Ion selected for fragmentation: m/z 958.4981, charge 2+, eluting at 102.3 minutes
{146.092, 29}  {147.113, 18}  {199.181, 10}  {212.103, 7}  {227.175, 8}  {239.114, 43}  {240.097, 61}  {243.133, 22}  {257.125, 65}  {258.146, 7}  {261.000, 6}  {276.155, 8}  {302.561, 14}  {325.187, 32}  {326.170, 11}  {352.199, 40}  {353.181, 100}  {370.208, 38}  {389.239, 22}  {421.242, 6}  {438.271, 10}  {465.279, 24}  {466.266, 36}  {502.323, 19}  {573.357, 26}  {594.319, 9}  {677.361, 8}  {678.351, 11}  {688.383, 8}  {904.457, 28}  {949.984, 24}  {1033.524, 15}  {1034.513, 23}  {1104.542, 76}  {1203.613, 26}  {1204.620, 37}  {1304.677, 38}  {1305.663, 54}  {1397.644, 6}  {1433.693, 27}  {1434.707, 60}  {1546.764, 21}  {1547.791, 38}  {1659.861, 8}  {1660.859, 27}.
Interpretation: QQLLETVAETDDALLEK
Posterior probability: 0.99
Elemental formula: C82H138N20O32
Calculated mass: 1914.9786 Da
Precursor error: +1.6 ppm
Protein match: Elongation factor G (fusA, A0A4Y4B0X9)
Residues whose order the peaks leave open: T10-D11
Annotated peaks: 353.181 = b3-17; 1104.542 = y10; 257.125 = b2; 240.097 = b2-17; 239.114 = b2-18; 352.199 = b3-18; 1304.677 = y12; 370.208 = b3; 1204.620 = y11 isotope; 466.266 = b4-17; 904.457 = y8; 1433.693 = y13; 573.357 = y5; 1203.613 = y11; 465.279 = b4-18; 949.984 = precursor-17^2+; 243.133 = int(LE); 389.239 = y3; 1546.764 = y14; 502.323 = y4; 147.113 = y1; 1033.524 = y9; 199.181 = int(LL-28); 594.319 = b5-18; 1659.861 = y15; 276.155 = y2; 688.383 = y6; 227.175 = int(LL); 258.146 = y2-18; 1397.644 = b13-17

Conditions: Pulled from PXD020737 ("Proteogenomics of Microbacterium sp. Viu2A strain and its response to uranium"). The sample analysed here came from Microbacterium sp. Recorded for this sample: strain: Viu2A. Proteolysis was carried out with trypsin. The spectra were recorded on Q Exactive HF.